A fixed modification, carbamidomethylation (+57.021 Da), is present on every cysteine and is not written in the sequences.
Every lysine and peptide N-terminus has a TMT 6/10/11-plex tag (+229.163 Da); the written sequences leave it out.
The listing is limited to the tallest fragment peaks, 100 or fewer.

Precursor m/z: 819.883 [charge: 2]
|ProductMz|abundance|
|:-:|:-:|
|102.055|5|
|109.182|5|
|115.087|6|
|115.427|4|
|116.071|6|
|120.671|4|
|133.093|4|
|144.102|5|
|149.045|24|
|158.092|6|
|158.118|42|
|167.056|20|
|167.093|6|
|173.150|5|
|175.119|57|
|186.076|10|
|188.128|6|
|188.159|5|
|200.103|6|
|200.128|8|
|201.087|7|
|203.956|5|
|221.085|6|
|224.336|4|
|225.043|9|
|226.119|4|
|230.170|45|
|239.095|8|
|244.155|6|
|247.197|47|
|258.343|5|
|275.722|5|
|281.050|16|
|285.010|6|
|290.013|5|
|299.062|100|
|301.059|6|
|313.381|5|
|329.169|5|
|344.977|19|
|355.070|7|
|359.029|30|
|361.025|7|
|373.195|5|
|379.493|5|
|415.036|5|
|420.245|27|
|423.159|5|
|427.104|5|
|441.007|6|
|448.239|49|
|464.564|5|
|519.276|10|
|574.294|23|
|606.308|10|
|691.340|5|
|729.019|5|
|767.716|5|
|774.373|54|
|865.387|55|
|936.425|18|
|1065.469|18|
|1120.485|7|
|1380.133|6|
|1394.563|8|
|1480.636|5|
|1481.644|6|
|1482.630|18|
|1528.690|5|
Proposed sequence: W(diox)ASSGDAEAQAER (confidence 90%)
PTMs: dioxidation on W1; Elemental formula: C64[13C]4H104N19[15N]O27; Theoretical neutral mass: 1637.7484 Da; Share of listed intensity explained: 40%; Bonds covered: 7 of 12; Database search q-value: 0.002; Protein match: Kelch-like protein 40 (Klhl40, Q9D783); Position in protein: 201-213; Measured neutral mass: 1637.751 Da; Residues the ladder does not order: S4-D6, A9-E12
What each peak is: 102.06 -> imm(E) | 158.09 -> y1-NH3 | 175.12 -> y1 | 230.17 -> cleaved tag | 420.25 -> a1 | 448.24 -> b1 | 519.28 -> b2 | 574.29 -> y5 | 606.31 -> b3 | 774.37 -> y7 | 865.39 -> b6 | 936.43 -> b7 | 1065.47 -> b8 | 1120.49 -> y11

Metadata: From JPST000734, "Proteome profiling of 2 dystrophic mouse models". The sample was taken from Mus musculus. Conditions of this sample: strain: C57BL/6 background; material: tibialis anterior muscle; health: mixed: healthy and Duchenne muscular dystrophy models; time: 80 weeks of age; multiplexed genotypes: wild type, mdx, mdx52 (3 mice each); fraction: IEF fraction 26. The digest was prepared with trypsin. Spectra were acquired by HCD fragmentation; the instrument was Q Exactive.